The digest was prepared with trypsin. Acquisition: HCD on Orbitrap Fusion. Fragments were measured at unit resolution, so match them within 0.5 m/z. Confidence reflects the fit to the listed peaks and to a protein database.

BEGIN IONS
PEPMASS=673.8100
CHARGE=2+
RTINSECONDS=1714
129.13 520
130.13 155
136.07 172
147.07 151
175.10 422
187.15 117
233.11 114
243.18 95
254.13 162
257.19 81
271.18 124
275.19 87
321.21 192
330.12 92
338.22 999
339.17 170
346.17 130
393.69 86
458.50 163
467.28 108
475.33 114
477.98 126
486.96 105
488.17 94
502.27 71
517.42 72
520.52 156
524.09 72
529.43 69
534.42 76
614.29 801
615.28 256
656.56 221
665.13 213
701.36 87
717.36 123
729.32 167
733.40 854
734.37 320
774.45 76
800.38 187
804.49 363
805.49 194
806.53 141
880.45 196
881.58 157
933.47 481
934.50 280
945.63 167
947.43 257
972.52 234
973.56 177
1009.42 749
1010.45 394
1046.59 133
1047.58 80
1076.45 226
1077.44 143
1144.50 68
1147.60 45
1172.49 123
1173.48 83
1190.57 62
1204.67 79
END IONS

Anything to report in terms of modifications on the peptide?
No.

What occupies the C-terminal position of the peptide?
R = arginine.

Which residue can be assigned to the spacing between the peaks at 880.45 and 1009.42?
The two peaks differ by 128.97; this matches glutamate (E), residue mass 129.04.

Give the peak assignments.
175.10 [y1], 338.22 [y2], 467.28 [y3], 614.29 [y4], 729.32 [y5], 800.38 [y6], 947.43 [y7], 1076.45 [y8], 271.18 [b3], 733.40 [b7], 880.45 [b8], 1009.42 [b9], 1172.49 [b10], 321.21 [y2-17], 254.13 [b3-17], 529.43 [b5-18], 243.18 [a3], 1144.50 [a10], 136.07 [immonium Y], 615.28 [y4 iso1], 734.37 [b7 iso1], 1010.45 [b9 iso1], 1077.44 [y8 iso1], 1173.48 [b10 iso1]

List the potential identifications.
GGREFADFEYR (very high)

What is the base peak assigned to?
Identity of m/z 338.22: y2 - the last 2 residues (YR), charge 1+.

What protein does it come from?
Protein LSM14 homolog A (Lsm14a, Q8K2F8), residues 445 to 455.